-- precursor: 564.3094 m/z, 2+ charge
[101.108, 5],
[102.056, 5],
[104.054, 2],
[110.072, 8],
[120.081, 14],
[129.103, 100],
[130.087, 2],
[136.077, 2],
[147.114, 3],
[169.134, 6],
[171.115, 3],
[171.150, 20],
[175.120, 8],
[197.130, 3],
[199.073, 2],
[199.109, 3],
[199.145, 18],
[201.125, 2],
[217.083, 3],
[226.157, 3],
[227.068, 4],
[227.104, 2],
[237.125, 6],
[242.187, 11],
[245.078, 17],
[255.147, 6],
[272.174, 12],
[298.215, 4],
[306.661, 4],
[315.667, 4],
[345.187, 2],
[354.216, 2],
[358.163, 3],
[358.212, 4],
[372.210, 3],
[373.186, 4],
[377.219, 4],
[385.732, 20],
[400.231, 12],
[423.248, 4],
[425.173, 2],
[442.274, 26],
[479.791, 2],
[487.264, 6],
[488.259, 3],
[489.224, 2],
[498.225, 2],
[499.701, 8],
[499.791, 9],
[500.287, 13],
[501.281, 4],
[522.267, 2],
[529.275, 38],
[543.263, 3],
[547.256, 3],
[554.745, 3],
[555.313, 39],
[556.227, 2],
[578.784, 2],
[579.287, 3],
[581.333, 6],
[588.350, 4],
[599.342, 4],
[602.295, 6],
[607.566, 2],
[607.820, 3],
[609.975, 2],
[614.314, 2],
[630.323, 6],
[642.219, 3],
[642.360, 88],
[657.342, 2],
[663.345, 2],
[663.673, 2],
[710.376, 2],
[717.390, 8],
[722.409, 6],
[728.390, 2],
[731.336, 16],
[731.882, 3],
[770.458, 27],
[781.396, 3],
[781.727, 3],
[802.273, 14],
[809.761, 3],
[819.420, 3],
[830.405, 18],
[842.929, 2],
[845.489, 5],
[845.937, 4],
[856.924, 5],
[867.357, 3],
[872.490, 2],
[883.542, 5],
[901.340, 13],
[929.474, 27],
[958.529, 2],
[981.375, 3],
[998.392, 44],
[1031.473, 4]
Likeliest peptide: EDLKLEQPR (0.99)
Mods: none
Molecular formula: C48H82N14O17
Share of listed intensity explained: 35%
Bond coverage: 8 of 8
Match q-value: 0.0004
Observed mass: 1126.604 Da
Residues the ladder does not order: none
Peak assignments: y5 (642.360), y4 (529.275), y6 (770.458), y7(2+) (442.274), y6(2+) (385.732), b2 (245.078), y3 (400.231), y2 (272.174), y8(2+) (499.791), y1 (175.120), y2-NH3 (255.147), b5-H2O (581.333), y7 (883.542), K immonium (101.108), a1 (102.056), b2-H2O (227.068), y6-NH3(2+) (377.219), b5 (599.342), a2 (217.083), b3 (358.163), b6-H2O (710.376), b6 (728.390)

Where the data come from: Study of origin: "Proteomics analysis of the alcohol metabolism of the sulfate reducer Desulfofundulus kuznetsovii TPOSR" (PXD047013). Organism of origin: Desulfofundulus sp. TPOSR. The sample: strain: TPOSR (DSM 110707); genome: GCF_011393055.1; material: cells; time: mid-exponential phase. Enzymatic digestion was performed using trypsin. The instrument in this experiment was Orbitrap Exploris 480; ions were fragmented by HCD.